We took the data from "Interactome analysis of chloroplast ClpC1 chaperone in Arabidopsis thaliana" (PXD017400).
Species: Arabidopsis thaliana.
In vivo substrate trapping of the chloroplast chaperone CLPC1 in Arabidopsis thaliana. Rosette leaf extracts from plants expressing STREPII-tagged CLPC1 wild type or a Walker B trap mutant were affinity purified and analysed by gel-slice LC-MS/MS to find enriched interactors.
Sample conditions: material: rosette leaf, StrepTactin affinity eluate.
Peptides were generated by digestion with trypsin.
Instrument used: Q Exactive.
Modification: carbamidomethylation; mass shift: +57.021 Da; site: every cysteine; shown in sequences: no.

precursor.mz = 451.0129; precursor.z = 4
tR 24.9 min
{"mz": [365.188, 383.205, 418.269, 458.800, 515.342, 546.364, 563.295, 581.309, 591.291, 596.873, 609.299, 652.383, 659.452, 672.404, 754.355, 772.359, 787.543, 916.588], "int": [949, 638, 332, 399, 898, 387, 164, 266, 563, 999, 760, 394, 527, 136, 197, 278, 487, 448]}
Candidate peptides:
- ERPPEYLEKIKGLTK 99%
Modified residues: none; Molecular formula: C82H137N21O24; Precursor mass error: +4.4 ppm; Intensity explained: 88%; Bonds covered: 8 of 14; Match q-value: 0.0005; Precursor neutral mass: 1800.022 Da
Labelled peaks:
  418.27 y4
  546.36 y5
  659.45 y6
  787.54 y7
  916.59 y8
  458.80 y8^2+
  515.34 y9^2+
  596.87 y10^2+
  383.21 b3
  609.30 b5
  772.36 b6
  652.38 y11-H2O^2+
  591.29 b5-H2O
  754.36 b6-H2O
  563.30 b9-NH3^2+
  581.31 a5